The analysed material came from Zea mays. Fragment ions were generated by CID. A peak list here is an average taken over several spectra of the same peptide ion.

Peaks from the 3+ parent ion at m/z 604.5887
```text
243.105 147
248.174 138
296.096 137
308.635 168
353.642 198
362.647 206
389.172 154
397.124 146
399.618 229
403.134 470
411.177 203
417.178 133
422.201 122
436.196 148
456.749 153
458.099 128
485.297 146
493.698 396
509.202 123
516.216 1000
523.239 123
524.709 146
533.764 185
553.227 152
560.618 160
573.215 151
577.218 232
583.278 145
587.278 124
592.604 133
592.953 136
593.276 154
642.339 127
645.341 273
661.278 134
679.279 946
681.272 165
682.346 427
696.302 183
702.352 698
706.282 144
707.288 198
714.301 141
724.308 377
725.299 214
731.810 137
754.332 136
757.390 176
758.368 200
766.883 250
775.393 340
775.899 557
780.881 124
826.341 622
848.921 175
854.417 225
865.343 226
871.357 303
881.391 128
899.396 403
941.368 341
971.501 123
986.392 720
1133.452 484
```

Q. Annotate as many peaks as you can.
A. 243.105 [y2]; 353.642 [b6-H2O^2+]; 362.647 [b6^2+]; 403.134 [y3]; 411.177 [b3]; 493.698 [b8^2+]; 516.216 [y4]; 661.278 [y5-H2O]; 679.279 [y5]; 696.302 [b11-H2O^2+]; 706.282 [b6-H2O]; 724.308 [b6]; 725.299 [b6 M+1]; 826.341 [y6]; 871.357 [b7]; 941.368 [y7]; 986.392 [b8]; 1133.452 [b9]

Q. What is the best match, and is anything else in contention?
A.
* IC(cam)HPSEFDFYLC(cam)SH: near certain